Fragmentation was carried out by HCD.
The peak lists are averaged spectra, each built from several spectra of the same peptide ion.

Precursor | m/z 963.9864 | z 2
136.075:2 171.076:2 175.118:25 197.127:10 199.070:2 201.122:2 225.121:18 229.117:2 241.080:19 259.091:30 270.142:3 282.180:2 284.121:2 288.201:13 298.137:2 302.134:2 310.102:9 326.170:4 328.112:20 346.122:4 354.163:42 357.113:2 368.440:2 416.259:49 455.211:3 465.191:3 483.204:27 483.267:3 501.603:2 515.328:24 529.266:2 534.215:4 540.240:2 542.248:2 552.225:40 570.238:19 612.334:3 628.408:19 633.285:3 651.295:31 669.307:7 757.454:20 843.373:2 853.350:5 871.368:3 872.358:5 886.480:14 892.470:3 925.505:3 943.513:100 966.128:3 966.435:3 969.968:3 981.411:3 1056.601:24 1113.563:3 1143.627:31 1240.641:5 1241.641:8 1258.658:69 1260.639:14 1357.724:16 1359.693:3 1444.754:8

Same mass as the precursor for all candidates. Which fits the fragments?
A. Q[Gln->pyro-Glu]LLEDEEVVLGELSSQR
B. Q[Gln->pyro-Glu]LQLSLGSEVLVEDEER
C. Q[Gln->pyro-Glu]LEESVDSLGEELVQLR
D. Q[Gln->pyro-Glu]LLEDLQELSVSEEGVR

Which one? C, Q[Gln->pyro-Glu]LEESVDSLGEELVQLR. Per candidate, the matched b and y ions number 2 for A, 2 for B, 19 for C and 2 for D.

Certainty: very strong, 99%
Peak annotations: y1 175.118, y2 288.201, y3 416.259, y4 515.328, y5 628.408, y6 757.454, y7 886.480, y8 943.513, y9 1056.601, y10 1143.627, y11 1258.658, y12 1357.724, y13 1444.754, b2 225.121, b3 354.163, b4 483.204, b5 570.238, b6 669.307, b8 871.368, y8-H2O 925.505, y11-H2O 1240.641, y11-NH3 1241.641, b4-H2O 465.191, b5-H2O 552.225, b6-H2O 651.295, b8-H2O 853.350, b9-H2O 966.435, a2 197.127, a3 326.170, a4 455.211, a5 542.248, a8 843.373, int(SL) 201.122, int(EE-H2O) 241.080, int(EE) 259.091, int(SVD-H2O) 284.121, int(SVD) 302.134, int(EES-H2O) 328.112, int(EES) 346.122